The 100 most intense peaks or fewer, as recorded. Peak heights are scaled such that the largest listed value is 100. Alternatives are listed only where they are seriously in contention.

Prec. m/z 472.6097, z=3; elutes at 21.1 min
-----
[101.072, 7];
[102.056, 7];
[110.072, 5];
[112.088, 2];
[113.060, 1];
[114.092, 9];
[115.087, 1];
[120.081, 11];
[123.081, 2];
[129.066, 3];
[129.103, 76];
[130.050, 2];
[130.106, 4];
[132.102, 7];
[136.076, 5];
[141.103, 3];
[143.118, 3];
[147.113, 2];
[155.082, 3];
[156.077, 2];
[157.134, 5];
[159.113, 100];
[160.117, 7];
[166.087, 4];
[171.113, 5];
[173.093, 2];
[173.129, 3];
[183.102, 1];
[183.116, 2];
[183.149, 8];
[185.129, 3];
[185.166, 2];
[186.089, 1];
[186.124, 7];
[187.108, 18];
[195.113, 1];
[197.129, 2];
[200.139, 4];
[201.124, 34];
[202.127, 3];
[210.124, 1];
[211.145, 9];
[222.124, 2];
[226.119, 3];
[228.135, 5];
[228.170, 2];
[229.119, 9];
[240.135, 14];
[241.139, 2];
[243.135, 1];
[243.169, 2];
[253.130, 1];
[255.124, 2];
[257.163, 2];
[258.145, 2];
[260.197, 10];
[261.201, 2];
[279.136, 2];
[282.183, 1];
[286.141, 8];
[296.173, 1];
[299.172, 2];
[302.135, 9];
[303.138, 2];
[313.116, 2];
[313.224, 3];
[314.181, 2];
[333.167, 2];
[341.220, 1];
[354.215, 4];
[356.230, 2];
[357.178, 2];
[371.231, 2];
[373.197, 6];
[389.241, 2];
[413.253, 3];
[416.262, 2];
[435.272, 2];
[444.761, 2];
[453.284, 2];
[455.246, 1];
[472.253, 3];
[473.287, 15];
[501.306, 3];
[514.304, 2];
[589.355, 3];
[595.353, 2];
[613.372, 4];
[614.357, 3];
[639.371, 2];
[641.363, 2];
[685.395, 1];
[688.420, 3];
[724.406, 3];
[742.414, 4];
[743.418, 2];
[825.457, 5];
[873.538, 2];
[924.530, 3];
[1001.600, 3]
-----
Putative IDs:
  SVDLGAGKVTVEKL - 99%
Chemical formula: C62H110N16O21 | Theoretical neutral mass: 1414.8031 Da | Matched intensity: 37% | Cleavages seen: 9 of 13 | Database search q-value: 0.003 | Protein match: Large ribosomal subunit protein uL24 (rplX, A0A0K2G9M7) | Location: 35-48 | Neutral mass: 1414.807 Da | Residues whose order the peaks leave open: S1-V2, G5-A6, G7-K8, T10-V11
Matched peaks:
159.113 a2
187.108 b2
260.197 y2
302.135 b3
114.092 y1-H2O
286.141 DLG internal
102.056 E immonium
160.117 a2 M+1
132.102 y1
688.420 y6
1001.600 y10
501.306 y10(2+)
589.355 y5
243.169 y2-NH3
389.241 y3
873.538 y8
371.231 y3-H2O
314.181 GAGK internal
357.178 DLGA internal
261.201 y2 M+1
356.230 AGKV internal
299.172 LGAG internal
257.163 AGK internal
303.138 b3 M+1
186.089 GAG internal

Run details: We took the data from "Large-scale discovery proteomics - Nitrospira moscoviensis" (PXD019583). The sample material stems from Nitrospira moscoviensis. Sample conditions: strain: M-1; genome: NZ_CP011801.1; material: cells; medium: NOB mineral salts medium with nitrite; setting: membrane bioreactor, steady state; extract: membrane protein fraction (DDM solubilised). Protease used: chymotrypsin. Mass spectrometer used: Q Exactive.